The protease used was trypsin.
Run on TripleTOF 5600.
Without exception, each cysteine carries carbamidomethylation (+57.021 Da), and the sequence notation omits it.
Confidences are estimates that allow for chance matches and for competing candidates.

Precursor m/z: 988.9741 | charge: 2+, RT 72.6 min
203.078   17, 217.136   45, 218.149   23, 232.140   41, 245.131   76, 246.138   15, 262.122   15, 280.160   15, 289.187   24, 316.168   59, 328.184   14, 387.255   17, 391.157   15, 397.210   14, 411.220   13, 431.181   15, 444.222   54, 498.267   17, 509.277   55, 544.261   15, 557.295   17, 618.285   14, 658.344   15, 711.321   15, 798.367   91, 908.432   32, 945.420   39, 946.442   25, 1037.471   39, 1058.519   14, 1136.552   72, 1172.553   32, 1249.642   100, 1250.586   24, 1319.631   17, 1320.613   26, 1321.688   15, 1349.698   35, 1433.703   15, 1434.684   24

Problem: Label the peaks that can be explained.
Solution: {"a2": 217.136, "y2": 218.149, "b2": 245.131, "y3": 289.187, "b3": 316.168, "internal ENF": 391.157, "y5": 509.277, "y7": 711.321, "y8": 798.367, "y9": 945.420, "y10": 1058.519, "y11": 1172.553, "y12": 1319.631}

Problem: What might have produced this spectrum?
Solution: LMAVENFNLFSSDGYAAK
Match confidence: high, 99%

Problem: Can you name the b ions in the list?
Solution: b2 and b3.